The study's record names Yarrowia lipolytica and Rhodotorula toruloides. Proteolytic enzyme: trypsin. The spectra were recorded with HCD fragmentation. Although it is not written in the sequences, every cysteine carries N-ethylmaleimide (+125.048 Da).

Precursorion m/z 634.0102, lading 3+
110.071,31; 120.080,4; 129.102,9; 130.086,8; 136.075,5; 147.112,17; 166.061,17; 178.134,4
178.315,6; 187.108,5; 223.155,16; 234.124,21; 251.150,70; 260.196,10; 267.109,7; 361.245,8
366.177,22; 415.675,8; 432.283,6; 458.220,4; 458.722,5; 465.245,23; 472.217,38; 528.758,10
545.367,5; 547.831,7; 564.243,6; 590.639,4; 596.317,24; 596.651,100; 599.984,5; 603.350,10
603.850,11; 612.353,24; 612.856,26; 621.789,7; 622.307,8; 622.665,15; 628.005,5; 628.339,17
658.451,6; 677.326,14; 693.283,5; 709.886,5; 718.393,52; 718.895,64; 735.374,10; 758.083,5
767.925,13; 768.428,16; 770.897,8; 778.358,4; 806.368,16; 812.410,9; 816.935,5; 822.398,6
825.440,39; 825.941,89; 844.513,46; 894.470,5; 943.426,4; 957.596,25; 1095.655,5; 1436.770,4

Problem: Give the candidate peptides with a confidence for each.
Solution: LHDVPDEHLGEILATLK (confidence 0.99)

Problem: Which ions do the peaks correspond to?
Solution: imm(H) = 110.07, y1-H2O = 129.10, y1-NH3 = 130.09, y1 = 147.11, a2 = 223.16, b2 = 251.15, y2 = 260.20, int EH = 267.11, y3 = 361.25, b3 = 366.18, y4 = 432.28, b4 = 465.25, b8²⁺ = 472.22, b9²⁺ = 528.76, y5 = 545.37, y10²⁺ = 547.83, y16³⁺ = 596.32, y11-H2O²⁺ = 603.35, y11-H2O²⁺ isotope = 603.85, y11²⁺ = 612.35, y11²⁺ isotope = 612.86, b11²⁺ = 621.79, precursor-H2O³⁺ = 628.01, precursor-NH3³⁺ = 628.34, y6 = 658.45, b6 = 677.33, y13-NH3²⁺ = 709.89, y13²⁺ = 718.39, y13²⁺ isotope = 718.90, y14²⁺ = 767.93, y14²⁺ isotope = 768.43, b7 = 806.37, y15-NH3²⁺ = 816.94, y15²⁺ = 825.44, y8 = 844.51, b8 = 943.43, y9 = 957.60